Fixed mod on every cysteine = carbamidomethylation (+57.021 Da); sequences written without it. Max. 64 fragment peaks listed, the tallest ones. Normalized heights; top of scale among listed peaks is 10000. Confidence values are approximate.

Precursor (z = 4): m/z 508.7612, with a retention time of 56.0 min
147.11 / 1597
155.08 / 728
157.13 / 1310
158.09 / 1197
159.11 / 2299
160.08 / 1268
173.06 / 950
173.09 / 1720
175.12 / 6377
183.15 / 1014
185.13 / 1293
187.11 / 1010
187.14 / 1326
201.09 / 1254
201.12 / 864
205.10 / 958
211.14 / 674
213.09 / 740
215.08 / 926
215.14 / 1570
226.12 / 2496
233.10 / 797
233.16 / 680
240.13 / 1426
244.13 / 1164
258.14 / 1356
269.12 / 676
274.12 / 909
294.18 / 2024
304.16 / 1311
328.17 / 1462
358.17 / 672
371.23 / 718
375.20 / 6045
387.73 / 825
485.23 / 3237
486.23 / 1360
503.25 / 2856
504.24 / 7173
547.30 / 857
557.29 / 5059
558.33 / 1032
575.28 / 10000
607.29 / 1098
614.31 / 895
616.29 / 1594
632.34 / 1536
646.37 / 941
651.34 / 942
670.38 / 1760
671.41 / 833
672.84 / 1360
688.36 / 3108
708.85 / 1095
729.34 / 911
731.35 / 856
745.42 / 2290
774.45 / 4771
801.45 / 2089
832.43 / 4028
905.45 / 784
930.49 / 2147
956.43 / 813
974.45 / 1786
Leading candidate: KESGTIDGADKEILAEAER
Certainty: very strong
Not ruled out: none close
Modified residues: none | Formula: C84H142N24O34 | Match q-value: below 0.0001 | Protein match: Eukaryotic translation initiation factor 5 (eif5, A0A8C4DTQ0) | Protein positions: 247-265 | Order not shown by the fragments: K1-E2, G4-T5, G8-D10
Interpreted peaks:
147.11 / 1597 = ?
155.08 / 728 = ?
157.13 / 1310 = internal-LA-CO
158.09 / 1197 = y1-NH3+
159.11 / 2299 = ?
160.08 / 1268 = ?
173.06 / 950 = internal-DG
173.09 / 1720 = b3++
175.12 / 6377 = y1+
183.15 / 1014 = ?
185.13 / 1293 = internal-LA
187.11 / 1010 = ?
187.14 / 1326 = internal-TI-CO
201.09 / 1254 = internal-AE
201.12 / 864 = ?
205.10 / 958 = ?
211.14 / 674 = ?
213.09 / 740 = ?
215.08 / 926 = ?
215.14 / 1570 = internal-TI
226.12 / 2496 = ?
233.10 / 797 = ?
233.16 / 680 = ?
240.13 / 1426 = b2-H2O+
244.13 / 1164 = internal-DK
258.14 / 1356 = b2+
269.12 / 676 = ?
274.12 / 909 = ?
294.18 / 2024 = ?
304.16 / 1311 = y2+
328.17 / 1462 = ?
358.17 / 672 = y3-NH3+
371.23 / 718 = internal-KEI
375.20 / 6045 = y3+
387.73 / 825 = ?
485.23 / 3237 = b5-H2O+
486.23 / 1360 = y4-H2O+
503.25 / 2856 = b5+
504.24 / 7173 = y4+
547.30 / 857 = ?
557.29 / 5059 = ?
558.33 / 1032 = ?
575.28 / 10000 = y5+
607.29 / 1098 = b12-H2O++
614.31 / 895 = y11-NH3++
616.29 / 1594 = b12++
632.34 / 1536 = ?
646.37 / 941 = ?
651.34 / 942 = y12++
670.38 / 1760 = ?
671.41 / 833 = ?
672.84 / 1360 = b13++
688.36 / 3108 = y6+
708.85 / 1095 = y13++
729.34 / 911 = ?
731.35 / 856 = b7+
745.42 / 2290 = ?
774.45 / 4771 = ?
801.45 / 2089 = y7+
832.43 / 4028 = ?
905.45 / 784 = ?
930.49 / 2147 = y8+
956.43 / 813 = b10-H2O+
974.45 / 1786 = b10+

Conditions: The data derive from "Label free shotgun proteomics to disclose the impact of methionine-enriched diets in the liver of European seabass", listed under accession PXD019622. The sample is from Dicentrarchus labrax. The sample: material: liver; time: 85 days of feeding. Cleaved with trypsin. The mass spectrometer used for acquisition was Q Exactive.